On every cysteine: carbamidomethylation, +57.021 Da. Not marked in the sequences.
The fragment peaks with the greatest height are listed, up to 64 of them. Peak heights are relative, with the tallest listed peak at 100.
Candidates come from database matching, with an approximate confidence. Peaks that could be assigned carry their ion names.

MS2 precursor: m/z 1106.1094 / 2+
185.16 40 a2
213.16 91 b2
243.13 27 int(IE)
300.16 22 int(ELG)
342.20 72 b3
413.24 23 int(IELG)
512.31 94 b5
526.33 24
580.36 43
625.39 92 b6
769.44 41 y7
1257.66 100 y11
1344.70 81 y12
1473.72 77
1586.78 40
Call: VIELGLLESPDIYTSSVLEK[+6.0201]
Certainty: 90%
Chemical formula: C94[13C]6H165N21O34; Calculated mass: 2210.2029 Da; Intensity explained: 79%; Bonds covered: 7 of 19; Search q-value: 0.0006; Protein match: Probable helicase senataxin (Setx, A2AKX3); Location: 199-218

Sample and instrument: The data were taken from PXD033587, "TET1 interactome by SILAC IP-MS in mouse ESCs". The sample was sourced from Mus musculus. The study asks whether TET1 has catalytic activity-independent functions at bivalent genes in mouse embryonic stem cells by mapping its protein interactome. FLAG-tagged TET1 immunoprecipitates were compared with empty-vector immunoprecipitates by SILAC, in two label-swapped biological replicates. Experimental condition: material: embryonic stem cells; silac mix: Tet1 FLAG IP (light) vs empty vector IP (heavy). Enzymatic digestion was performed using trypsin. Instrument: LTQ Orbitrap Velos (fragmentation by HCD).